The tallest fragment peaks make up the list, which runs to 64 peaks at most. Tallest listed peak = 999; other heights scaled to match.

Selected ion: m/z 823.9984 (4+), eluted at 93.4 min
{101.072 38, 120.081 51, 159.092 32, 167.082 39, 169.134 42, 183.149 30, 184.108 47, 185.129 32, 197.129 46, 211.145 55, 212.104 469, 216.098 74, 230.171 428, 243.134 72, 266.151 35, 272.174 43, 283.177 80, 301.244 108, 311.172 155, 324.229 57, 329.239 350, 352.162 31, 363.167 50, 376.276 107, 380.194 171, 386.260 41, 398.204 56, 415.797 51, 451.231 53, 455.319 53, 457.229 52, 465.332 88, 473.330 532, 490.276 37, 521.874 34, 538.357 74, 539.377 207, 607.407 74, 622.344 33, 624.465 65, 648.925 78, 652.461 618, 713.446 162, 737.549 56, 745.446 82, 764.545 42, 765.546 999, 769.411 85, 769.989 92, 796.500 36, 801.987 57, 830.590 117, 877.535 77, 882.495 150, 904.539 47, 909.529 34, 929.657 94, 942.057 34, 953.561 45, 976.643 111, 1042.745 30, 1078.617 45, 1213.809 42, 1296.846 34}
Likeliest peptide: (tmt)-VPLLLPNVSALESQIEM(ox)GNIVK(tmt)PK(tmt), probability 0.99
PTMs: a TMT 6/10/11-plex tag on the N-terminus, oxidation on M17, a TMT 6/10/11-plex tag on K22 and a TMT 6/10/11-plex tag on K24
Elemental formula: C141[13C]12H261N32[15N]3O41S
Calculated mass: 3291.9449 Da
Error: +6.0 ppm
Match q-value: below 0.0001
From protein: Reticulon-4 (Rtn4, Q99P72)
Residues whose order the peaks leave open: P2-L3, P6-N7, V8-E12, S13-Q14, E16-M17, G18-N19
Identified fragments:
m/z 765.546: b5
m/z 652.461: b4
m/z 473.330: y2
m/z 212.104: internal PN
m/z 230.171: tag ion
m/z 329.239: b1
m/z 539.377: b3
m/z 713.446: y9-CH4SO^2
m/z 311.172: internal PNV
m/z 830.590: y3
m/z 976.643: b7
m/z 301.244: a1
m/z 376.276: y1
m/z 929.657: y4
m/z 769.989: y10-CH4SO^2
m/z 465.332: y4^2
m/z 745.446: y9^2
m/z 877.535: y12-CH4SO^2
m/z 216.098: internal SQ
m/z 607.407: y7^2
m/z 243.134: internal LE
m/z 624.465: a4
m/z 324.229: internal PLL
m/z 801.987: y10^2
m/z 398.204: internal PNVS
m/z 737.549: a5
m/z 211.145: internal PL
m/z 455.319: y2-H2O
m/z 415.797: y3^2
m/z 184.108: internal PN-CO
m/z 1213.809: y7
m/z 101.072: imm Q
m/z 1296.846: y8-CH4SO
m/z 521.874: y5^2
m/z 909.529: y12^2
m/z 185.129: internal AL
m/z 183.149: internal PL-CO
m/z 1042.745: y5

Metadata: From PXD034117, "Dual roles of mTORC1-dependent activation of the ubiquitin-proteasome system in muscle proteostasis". Origin (species): Mus musculus. Sample conditions: material: skeletal muscle. Protease for the digest: trypsin. MS used: Q Exactive HF.